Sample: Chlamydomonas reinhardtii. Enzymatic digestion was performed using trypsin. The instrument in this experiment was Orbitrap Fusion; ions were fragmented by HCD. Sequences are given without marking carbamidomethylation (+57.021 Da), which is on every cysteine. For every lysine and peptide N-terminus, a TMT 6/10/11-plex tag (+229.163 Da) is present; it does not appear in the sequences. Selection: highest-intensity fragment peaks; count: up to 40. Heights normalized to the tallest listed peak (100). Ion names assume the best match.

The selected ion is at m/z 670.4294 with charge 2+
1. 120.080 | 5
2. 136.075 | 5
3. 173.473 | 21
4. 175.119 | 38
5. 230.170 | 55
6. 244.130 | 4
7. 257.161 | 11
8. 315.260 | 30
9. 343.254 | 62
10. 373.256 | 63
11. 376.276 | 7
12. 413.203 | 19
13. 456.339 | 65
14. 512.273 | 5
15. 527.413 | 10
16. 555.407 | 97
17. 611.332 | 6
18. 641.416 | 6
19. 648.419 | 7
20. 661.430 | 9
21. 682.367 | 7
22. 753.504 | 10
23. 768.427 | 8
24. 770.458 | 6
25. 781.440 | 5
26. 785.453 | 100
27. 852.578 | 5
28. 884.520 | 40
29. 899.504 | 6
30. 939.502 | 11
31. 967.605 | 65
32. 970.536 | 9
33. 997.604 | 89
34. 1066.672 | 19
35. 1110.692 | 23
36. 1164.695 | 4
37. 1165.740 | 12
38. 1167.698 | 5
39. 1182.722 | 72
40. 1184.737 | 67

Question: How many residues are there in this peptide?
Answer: 10 residues.

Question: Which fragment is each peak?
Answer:
* 175.12 = y1 +R
* 373.26 = y3 +VV
* 785.45 = y7
* 884.52 = y8 +V
* 997.60 = y9 +L
* 343.25 = b1 +I
* 456.34 = b2 +L
* 555.41 = b3 +V
* 753.50 = b5 +PT
* 852.58 = b6 +V
* 967.61 = b7 +D
* 1066.67 = b8 +V
* 1165.74 = b9 +V
* 257.16 = y2-NH3
* 768.43 = y7-NH3
* 315.26 = a1
* 527.41 = a3
* 661.43 = p-H2O++
* 413.20 = internal PTVD
* 512.27 = internal PTVDV
* 230.17 = tag ion

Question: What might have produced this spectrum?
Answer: ILVPTVDVVR
Match confidence: near certain, 99%
Alternatives: n/a

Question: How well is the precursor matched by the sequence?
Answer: By calculation the m/z is 670.4292, which means an error of +0.4 ppm.